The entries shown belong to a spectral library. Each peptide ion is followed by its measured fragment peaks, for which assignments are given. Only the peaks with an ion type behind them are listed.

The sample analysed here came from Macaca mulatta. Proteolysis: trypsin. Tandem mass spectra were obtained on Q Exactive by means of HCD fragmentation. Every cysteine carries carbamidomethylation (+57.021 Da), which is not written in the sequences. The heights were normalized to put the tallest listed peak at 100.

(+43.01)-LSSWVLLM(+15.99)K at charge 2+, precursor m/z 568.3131
m=129.102 h=100 = a1
m=157.097 h=60 = b1
m=294.148 h=34 = y2
m=520.315 h=33 = y4
m=619.385 h=32 = y5
m=407.233 h=28 = y3
m=313.150 h=27 = b3-18
m=979.520 h=25 = y8
m=226.118 h=24 = b2-18
m=159.091 h=21 = immonium W
m=805.462 h=20 = y6
m=741.467 h=15 = y6-64
m=456.317 h=14 = y4-64
m=555.383 h=14 = y5-64
m=147.112 h=13 = y1
m=892.489 h=13 = y7
m=915.530 h=11 = y8-64
m=274.118 h=6 = int. SW
m=246.124 h=6 = int. SW-28
m=499.228 h=6 = b4-18
m=616.305 h=6 = b5
m=244.129 h=5 = b2
m=361.149 h=5 = int. SSW
m=230.149 h=4 = y2-64
m=261.126 h=4 = int. LM(+15.99)
m=130.086 h=4 = y1-17
m=343.139 h=4 = int. SSW-18
m=373.189 h=4 = int. SWV
m=343.235 h=3 = y3-64
Confidence: 90%

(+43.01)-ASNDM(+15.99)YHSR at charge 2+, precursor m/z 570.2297
m=262.150 h=100 = y2
m=399.210 h=75 = y3
m=115.050 h=68 = b1
m=513.208 h=54 = y8(2+)
m=562.280 h=45 = y4
m=175.119 h=32 = y1
m=481.208 h=31 = y8-64(2+)
m=760.338 h=29 = y6-64
m=202.081 h=28 = b2
m=645.306 h=26 = y5-64
m=504.697 h=26 = y8-17(2+)
m=709.312 h=25 = y5
m=824.334 h=24 = y6
m=561.720 h=23 = p-17(2+)
m=469.691 h=22 = y7(2+)
m=938.382 h=20 = y7
m=874.378 h=17 = y7-64
m=355.160 h=16 = y5(2+)
m=317.108 h=15 = int. SND
m=437.692 h=15 = y7-64(2+)
m=412.670 h=14 = y6(2+)
m=1025.402 h=14 = y8
m=961.405 h=14 = y8-64
m=538.231 h=14 = p-64(2+)
m=504.203 h=11 = y8-18(2+)
m=299.099 h=11 = b3-17
m=461.183 h=11 = y7-17(2+)
m=174.087 h=10 = a2
m=414.126 h=10 = b4-17
m=110.072 h=9 = immonium H
m=380.669 h=9 = y6-64(2+)
m=184.071 h=6 = b2-18
m=323.158 h=6 = y5-64(2+)
Confidence: 85%

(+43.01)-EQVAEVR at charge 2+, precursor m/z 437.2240
m=474.267 h=100 = y4
m=573.335 h=66 = y5
m=274.187 h=55 = y2
m=173.056 h=46 = b1
m=102.055 h=37 = immonium E
m=101.071 h=32 = immonium Q
m=301.114 h=32 = b2
m=701.393 h=31 = y6
m=145.061 h=31 = a1
m=175.119 h=29 = y1
m=342.195 h=24 = y6-18(2+)
m=403.229 h=21 = y3
m=684.371 h=12 = y6-17
m=284.087 h=9 = b2-17
m=201.087 h=7 = int. AE
m=400.182 h=5 = b3
m=257.160 h=5 = y2-17
m=158.092 h=5 = y1-17
m=200.140 h=5 = int. QV-28
m=228.133 h=4 = int. QV
m=283.103 h=4 = b2-18
m=273.119 h=3 = a2
m=282.144 h=3 = int. VAE-18
m=300.155 h=2 = int. VAE
Confidence: 90%

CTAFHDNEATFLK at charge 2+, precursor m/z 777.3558
m=147.113 h=100 = y1
m=120.081 h=95 = immonium F
m=333.122 h=86 = b3
m=1075.526 h=72 = y9 iso1
m=1074.522 h=65 = y9
m=129.102 h=64 = y1-18
m=315.111 h=62 = b3-18
m=260.197 h=58 = y2
m=768.845 h=56 = p-17(2+)
m=937.466 h=49 = y8
m=262.086 h=48 = b2
m=130.086 h=44 = y1-17
m=537.763 h=39 = y9(2+)
m=407.265 h=33 = y3
m=565.219 h=28 = b10-18(2+)
m=110.072 h=28 = immonium H
m=244.074 h=27 = b2-18
m=646.815 h=27 = y11(2+)
m=1292.626 h=26 = y11
m=1221.582 h=25 = y10
m=1129.438 h=25 = b10-18
m=508.316 h=24 = y4
m=133.043 h=23 = a1
m=768.351 h=23 = p-18(2+)
m=1147.438 h=23 = b10
m=617.252 h=21 = b5
m=975.361 h=21 = b8
m=822.433 h=21 = y7
m=234.091 h=21 = a2
m=1276.499 h=19 = b11-18
m=611.303 h=19 = y10(2+)
m=242.187 h=17 = y2-18
m=574.227 h=16 = b10(2+)
m=1203.593 h=15 = y10-18
m=697.342 h=15 = y12(2+)
m=589.256 h=15 = a5
m=1294.522 h=14 = b11
m=488.184 h=14 = b8(2+)
m=579.352 h=14 = y5
m=452.197 h=13 = a4
m=201.086 h=13 = int. EA
m=480.193 h=8 = b4
Confidence: 99%

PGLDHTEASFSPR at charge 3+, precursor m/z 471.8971
m=664.339 h=100 = y6
m=593.304 h=75 = y5
m=110.072 h=74 = immonium H
m=658.814 h=70 = y12(2+)
m=793.383 h=62 = y7
m=649.806 h=52 = y12-18(2+)
m=120.081 h=47 = immonium F
m=260.629 h=44 = b5(2+)
m=175.119 h=43 = y1
m=375.675 h=43 = b7(2+)
m=465.893 h=42 = p-18(3+)
m=894.425 h=38 = y8
m=302.147 h=37 = b6-18(2+)
m=311.152 h=36 = b6(2+)
m=359.207 h=36 = y3
m=506.279 h=33 = y4
m=255.145 h=31 = y2-17
m=507.238 h=29 = y9-18(2+)
m=272.171 h=28 = y2
m=383.191 h=28 = b4
m=520.250 h=27 = b5
m=203.102 h=24 = int. TE-28
m=155.082 h=24 = b2
m=366.669 h=22 = b7-18(2+)
m=516.249 h=18 = y9(2+)
m=411.194 h=16 = b8(2+)
m=231.098 h=16 = int. TE
m=630.299 h=15 = y11(2+)
m=112.087 h=15 = immonium R-17
m=564.753 h=14 = y10-18(2+)
m=102.055 h=14 = immonium E
Confidence: 99%